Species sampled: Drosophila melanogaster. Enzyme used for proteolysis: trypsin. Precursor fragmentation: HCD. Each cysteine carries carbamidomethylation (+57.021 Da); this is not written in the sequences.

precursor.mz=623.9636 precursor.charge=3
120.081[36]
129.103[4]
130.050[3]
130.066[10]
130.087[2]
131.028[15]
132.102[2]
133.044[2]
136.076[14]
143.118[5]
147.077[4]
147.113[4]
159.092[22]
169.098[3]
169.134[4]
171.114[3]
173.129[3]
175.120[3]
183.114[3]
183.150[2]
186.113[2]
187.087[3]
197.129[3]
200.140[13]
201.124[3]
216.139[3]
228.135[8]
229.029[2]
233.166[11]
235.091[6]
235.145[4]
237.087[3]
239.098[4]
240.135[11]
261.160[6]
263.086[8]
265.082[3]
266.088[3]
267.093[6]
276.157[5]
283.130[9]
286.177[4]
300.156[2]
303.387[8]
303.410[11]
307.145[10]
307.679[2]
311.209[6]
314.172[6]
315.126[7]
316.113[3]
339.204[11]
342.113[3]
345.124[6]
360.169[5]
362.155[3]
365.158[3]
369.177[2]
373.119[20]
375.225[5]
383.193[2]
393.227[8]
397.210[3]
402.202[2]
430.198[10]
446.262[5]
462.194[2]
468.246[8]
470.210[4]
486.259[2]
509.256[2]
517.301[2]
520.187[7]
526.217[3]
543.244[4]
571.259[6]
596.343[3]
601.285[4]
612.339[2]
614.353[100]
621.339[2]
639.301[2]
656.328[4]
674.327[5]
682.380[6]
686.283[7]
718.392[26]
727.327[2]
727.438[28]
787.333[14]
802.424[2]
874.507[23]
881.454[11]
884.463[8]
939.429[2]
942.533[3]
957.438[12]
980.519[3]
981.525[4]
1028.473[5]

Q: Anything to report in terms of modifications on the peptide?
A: No, none.

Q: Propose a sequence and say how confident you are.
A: NLEDALWAGLTDTYCK
Chance of being right: 99%
Competing matches: none found

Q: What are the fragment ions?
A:
imm. W: 159.092
y6+: 787.333
imm. Y: 136.076
a2+: 200.140
y8+: 957.438
y2+: 307.145
b2+: 228.135
y5+: 686.283
y4+: 571.259
y9+: 1028.473
b6+: 656.328
y3+: 470.210
y1+: 147.113
y1-H2O+: 129.103
b5+: 543.244
b5-NH3+: 526.217
y1-NH3+: 130.087
y8-H2O+: 939.429
b6-NH3+: 639.301
imm. C(cam): 133.044

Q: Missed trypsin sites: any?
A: None were missed.

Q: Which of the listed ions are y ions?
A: y1, y2, y3, y4, y5, y6, y8 and y9.